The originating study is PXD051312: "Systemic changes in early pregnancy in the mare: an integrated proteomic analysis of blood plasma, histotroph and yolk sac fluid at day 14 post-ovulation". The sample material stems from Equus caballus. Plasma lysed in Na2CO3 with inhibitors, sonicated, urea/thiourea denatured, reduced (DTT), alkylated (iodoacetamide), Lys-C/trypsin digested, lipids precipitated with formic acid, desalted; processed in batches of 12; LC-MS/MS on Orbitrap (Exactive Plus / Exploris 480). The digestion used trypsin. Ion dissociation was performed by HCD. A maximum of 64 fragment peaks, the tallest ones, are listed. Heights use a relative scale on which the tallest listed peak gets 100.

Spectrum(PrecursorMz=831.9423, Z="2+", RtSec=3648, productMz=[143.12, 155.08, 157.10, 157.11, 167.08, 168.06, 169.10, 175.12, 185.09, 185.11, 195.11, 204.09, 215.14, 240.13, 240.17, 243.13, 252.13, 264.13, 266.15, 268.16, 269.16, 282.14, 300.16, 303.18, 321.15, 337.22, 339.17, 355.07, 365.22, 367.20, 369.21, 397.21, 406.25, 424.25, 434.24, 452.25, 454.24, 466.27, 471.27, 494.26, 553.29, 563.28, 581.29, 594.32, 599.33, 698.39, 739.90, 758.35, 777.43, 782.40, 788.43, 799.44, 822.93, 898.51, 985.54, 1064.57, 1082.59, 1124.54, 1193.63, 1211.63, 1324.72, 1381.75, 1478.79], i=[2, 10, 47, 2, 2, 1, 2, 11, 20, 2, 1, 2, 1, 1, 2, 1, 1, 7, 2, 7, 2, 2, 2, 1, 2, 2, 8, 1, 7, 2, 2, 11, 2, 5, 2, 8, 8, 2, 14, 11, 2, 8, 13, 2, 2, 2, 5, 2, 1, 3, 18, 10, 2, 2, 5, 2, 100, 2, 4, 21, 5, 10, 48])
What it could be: {"SPPGLEPSVTVQPAQR": "99%"}
Mods: none
Calculated mass: 1661.8737 Da
Explained intensity: 93%
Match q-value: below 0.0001
Source protein: Membrane spanning 4-domains A8 (MS4A8, F7DS45)
Neutral mass: 1661.870 Da
Identified fragments:
y1: 175.12
y2: 303.18
y4: 471.27
y5: 599.33
y6: 698.39
y7: 799.44
y8: 898.51
y9: 985.54
y10: 1082.59
y11: 1211.63
y12: 1324.72
y13: 1381.75
y14: 1478.79
y14(2+): 739.90
y15(2+): 788.43
b2: 185.09
b3: 282.14
b4: 339.17
b5: 452.25
b6: 581.29
b11: 1064.57
y4-NH3: 454.24
y11-H2O: 1193.63
b2-H2O: 167.08
b3-H2O: 264.13
b4-H2O: 321.15
b5-H2O: 434.24
b6-H2O: 563.28
a2: 157.10
a5: 424.25
a6: 553.29
precursor-H2O(2+): 822.93
int PG: 155.08
int PA: 169.10
int PP: 195.11
int LE-CO: 215.14
int LE: 243.13
int PPG: 252.13
int PGL: 268.16
int GLE: 300.16
int PPGL: 365.22
int PGLE: 397.21
int PPGLE: 494.26